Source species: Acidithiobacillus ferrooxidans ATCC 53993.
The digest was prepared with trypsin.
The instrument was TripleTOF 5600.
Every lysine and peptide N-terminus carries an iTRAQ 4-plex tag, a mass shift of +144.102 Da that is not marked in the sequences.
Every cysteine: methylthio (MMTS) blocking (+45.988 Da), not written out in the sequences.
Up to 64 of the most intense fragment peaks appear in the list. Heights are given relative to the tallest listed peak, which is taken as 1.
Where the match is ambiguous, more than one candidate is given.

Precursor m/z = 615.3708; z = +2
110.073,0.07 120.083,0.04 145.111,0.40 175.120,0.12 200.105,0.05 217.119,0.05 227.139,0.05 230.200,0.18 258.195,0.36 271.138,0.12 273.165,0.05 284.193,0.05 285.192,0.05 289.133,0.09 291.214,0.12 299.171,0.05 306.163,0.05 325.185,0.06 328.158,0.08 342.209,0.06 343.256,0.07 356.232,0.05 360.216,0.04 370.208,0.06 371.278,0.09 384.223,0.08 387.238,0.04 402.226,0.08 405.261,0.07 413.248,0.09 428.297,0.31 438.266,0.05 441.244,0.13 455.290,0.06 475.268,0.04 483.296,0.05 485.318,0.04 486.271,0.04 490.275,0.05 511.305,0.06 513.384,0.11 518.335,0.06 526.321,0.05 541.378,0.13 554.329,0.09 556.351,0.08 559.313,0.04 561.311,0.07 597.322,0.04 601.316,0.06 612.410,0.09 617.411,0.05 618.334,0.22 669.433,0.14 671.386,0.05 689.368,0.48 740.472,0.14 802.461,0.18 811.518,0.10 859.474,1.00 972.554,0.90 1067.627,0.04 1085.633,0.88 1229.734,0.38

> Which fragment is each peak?
- y1, 175.120
- y2, 306.163
- y4, 490.275
- y5, 561.311
- y6, 618.334
- y7, 689.368
- y8, 802.461
- y9, 859.474
- y10, 972.554
- b1, 258.195
- b2, 371.278
- b3, 428.297
- b4, 541.378
- b5, 612.410
- b6, 669.433
- b7, 740.472
- b8, 811.518
- y2-NH3, 289.133
- y6-NH3, 601.316
- a1, 230.200
- a4, 513.384
- parent, 1229.734
- int(AGAA), 271.138
- int(IGI), 284.193
- int(GIAG), 299.171

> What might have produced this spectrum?
#1 LIGIAGAAIMR	0.99